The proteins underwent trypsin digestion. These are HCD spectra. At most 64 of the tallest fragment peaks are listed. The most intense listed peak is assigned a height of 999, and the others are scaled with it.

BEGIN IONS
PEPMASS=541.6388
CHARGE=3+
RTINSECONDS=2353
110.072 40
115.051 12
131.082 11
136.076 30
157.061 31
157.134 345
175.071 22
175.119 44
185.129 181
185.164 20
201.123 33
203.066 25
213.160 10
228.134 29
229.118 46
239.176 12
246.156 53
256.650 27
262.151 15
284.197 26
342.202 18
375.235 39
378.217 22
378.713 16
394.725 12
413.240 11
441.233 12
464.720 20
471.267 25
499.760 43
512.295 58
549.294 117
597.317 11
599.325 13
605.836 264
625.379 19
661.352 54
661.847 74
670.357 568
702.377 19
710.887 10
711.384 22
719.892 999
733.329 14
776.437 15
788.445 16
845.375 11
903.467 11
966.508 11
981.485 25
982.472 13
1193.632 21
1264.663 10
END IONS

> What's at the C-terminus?
R, that is, arginine.

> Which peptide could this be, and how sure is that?
AIVQ(+0.98)LVNERQPQAR
Confidence in the match: 99%

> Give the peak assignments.
157.13 is a2, 175.12 is y1, 185.13 is b2, 185.16 is IV-28 internal, 201.12 is VQ(+0.98)-28 internal, 213.16 is IV internal, 229.12 is VQ(+0.98) internal, 246.16 is y2, 284.20 is b3, 342.20 is IVQ(+0.98) internal, 378.22 is y6^2+, 413.24 is b4, 471.27 is y4, 499.76 is y8^2+, 549.29 is y9^2+, 597.32 is y10-17^2+, 599.33 is y5, 605.84 is y10^2+, 661.35 is y11-18^2+, 661.85 is y11-17^2+, 670.36 is y11^2+, 710.89 is y12-18^2+, 711.38 is y12-17^2+, 719.89 is y12^2+, 776.44 is y13^2+, 981.49 is y8-17, 1193.63 is y10-17